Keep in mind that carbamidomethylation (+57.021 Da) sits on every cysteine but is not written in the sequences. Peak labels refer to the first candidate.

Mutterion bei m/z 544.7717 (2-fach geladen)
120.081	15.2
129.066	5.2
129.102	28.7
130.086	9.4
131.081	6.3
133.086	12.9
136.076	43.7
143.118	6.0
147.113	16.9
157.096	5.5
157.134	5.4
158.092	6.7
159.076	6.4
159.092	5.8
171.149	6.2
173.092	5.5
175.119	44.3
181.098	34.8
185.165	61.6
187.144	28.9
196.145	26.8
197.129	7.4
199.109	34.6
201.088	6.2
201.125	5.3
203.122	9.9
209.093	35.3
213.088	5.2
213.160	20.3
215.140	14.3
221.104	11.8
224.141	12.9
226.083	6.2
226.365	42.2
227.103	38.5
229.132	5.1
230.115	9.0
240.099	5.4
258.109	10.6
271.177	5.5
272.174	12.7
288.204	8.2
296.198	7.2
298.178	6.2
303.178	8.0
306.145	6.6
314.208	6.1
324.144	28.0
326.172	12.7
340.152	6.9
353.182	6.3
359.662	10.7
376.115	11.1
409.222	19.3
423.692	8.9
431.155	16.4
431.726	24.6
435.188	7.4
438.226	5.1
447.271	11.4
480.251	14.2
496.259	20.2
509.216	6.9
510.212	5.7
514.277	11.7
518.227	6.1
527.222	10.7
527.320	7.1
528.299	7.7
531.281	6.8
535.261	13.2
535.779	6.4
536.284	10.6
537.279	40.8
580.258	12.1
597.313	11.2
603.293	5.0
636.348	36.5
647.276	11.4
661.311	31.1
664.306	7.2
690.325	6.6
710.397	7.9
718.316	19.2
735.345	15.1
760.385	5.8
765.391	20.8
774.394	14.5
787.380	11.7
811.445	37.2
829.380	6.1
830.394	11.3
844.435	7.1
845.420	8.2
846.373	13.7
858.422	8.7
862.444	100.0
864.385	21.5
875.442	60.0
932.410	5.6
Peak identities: y1 +R (175.119) | y3 +SF (409.222) | y4 +Q (537.279) | y5 +V (636.348) | y6 +E (765.391) | y7 +P (862.444) | y7^2 (431.726) | y8^2 +P (480.251) | b2 +EP (227.103) | y1-NH3 (158.092) | y7-H2O (844.435) | y7-NH3 (845.420) | b2-H2O (209.093) | b3-H2O (306.145) | b4-H2O (435.188) | a2 (199.109) | internal PEV (326.172) | immonium F (120.081)
Proposed sequence: EPPEVQSFR (confident)
Modified residues: none | Backbone bonds with an ion: 7 of 8 | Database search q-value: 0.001 | Protein match: Protein KIBRA (WWC1, Q8IX03) | Protein positions: 1084-1092 | Observed mass: 1087.529 Da | Order not shown by the fragments: S7-F8

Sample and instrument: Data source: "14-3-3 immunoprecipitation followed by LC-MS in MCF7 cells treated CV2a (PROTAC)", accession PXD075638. Species sampled: Homo sapiens. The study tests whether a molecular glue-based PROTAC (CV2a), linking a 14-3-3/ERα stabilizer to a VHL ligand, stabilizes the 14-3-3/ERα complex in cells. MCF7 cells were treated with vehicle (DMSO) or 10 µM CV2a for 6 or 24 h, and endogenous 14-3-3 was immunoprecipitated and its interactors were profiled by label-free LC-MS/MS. The sample: strain: MCF7; material: cells; extract: pan-14-3-3 immunoprecipitation. The proteins underwent trypsin digestion. Fragmentation by HCD; spectra measured on Orbitrap Exploris 480.